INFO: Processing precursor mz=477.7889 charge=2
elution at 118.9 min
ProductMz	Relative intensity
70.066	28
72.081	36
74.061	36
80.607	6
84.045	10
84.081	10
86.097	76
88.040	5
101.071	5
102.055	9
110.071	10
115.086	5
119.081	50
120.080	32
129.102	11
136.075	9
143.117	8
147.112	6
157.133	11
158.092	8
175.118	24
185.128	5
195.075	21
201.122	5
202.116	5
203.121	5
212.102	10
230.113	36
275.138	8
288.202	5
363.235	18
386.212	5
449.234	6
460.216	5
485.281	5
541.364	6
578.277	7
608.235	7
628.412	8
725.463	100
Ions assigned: 725.46 = y(6), 86.10 = imm L/I, 230.11 = b(2), 74.06 = a(1), 70.07 = imm P, 175.12 = y(1), 363.24 = y(6) 2+, 212.10 = b(2)-H2O, 84.05 = imm Q-NH3, 158.09 = y(1)-NH3, 628.41 = y(5), 288.20 = y(2), 101.07 = imm Q, 202.12 = a(2)
Rank 1: TQPNLLIR
Conf.: 95%
Could also be: none close
Mods: none | Elemental formula: C42H75N13O12 | Calculated monoisotopic mass: 953.5658 Da | Mass error: -2.7 ppm | Matched intensity: 56% | Bond coverage: 4 of 7 | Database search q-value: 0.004 | Measured neutral mass: 953.563 Da | Residues the ladder does not order: T1-Q2, N4-L6

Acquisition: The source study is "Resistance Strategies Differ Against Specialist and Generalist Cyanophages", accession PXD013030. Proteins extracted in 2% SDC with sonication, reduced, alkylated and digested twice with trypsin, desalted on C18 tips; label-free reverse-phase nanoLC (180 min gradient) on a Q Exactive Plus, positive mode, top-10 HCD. Sample details: organism: Synechococcus; treatment: cyanophage infection. The digesting enzyme was trypsin. Fragmentation was carried out by HCD.